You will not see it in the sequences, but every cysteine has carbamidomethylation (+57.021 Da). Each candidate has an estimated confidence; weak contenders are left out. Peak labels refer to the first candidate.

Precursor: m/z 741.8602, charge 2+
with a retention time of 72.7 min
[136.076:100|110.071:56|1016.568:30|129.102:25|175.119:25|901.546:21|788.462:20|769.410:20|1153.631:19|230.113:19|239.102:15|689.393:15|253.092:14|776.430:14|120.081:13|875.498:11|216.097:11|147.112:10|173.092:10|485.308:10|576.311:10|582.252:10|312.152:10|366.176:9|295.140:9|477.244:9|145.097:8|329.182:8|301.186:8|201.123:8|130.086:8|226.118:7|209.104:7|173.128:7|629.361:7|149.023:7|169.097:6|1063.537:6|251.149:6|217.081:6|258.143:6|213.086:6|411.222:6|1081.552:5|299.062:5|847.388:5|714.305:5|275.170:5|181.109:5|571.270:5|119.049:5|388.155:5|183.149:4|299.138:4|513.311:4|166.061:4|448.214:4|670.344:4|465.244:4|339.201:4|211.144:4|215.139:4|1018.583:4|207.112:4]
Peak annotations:
y2 239.10
y7 714.31
b5 571.27
b6 670.34
b7 769.41
b11 1081.55
b11-H2O 1063.54
AGS internal 216.10
PAG internal 226.12
PDV internal 312.15
PDVV internal 411.22
imm(Y) 136.08
Suggested sequence: KTEPDVVPAGSYYG
Estimated probability: 80%
Next best: n/a
Neutral mass: 1481.706 Da

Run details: Organism: Schistosoma mansoni. Sample details: material: male head; time: adult, 45 days after mouse infection; sex: male. The peptides result from digestion with trypsin.